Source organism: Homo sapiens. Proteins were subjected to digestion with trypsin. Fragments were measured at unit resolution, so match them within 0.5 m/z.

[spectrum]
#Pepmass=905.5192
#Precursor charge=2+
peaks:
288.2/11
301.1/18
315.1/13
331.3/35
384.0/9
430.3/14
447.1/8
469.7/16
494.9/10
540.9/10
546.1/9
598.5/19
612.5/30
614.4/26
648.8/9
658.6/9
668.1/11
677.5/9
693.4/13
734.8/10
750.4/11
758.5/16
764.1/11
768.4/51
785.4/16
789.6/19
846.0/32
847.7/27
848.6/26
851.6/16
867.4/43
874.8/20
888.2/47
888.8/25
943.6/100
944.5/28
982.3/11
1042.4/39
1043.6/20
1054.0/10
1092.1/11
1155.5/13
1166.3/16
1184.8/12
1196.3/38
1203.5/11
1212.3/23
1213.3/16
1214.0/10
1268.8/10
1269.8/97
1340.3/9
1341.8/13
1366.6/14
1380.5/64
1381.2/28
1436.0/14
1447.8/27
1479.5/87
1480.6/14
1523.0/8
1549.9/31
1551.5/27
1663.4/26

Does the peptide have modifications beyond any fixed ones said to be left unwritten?
Yes, it has methylation on E13.

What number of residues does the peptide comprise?
19 residues long.

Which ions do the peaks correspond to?
943.6 -> y9, 1269.8 -> y13, 1479.5 -> b16, 1380.5 -> b15, 768.4 -> b9, 867.4 -> b10, 1042.4 -> y10, 1196.3 -> b13, 331.3 -> y3, 944.5 -> y9 M+1, 614.4 -> y6, 1043.6 -> y10 M+1, 430.3 -> y4, 1480.6 -> b16 M+1, 1155.5 -> y11, 750.4 -> b9-H2O, 982.3 -> b11

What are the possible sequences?
DVAAIAGGLVDAE[Methyl]ALVALK
Assignment confidence: 85%

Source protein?
NADH-ubiquinone oxidoreductase 75 kDa subunit, mitochondrial (NDUFS1, P28331), residues 337 to 355.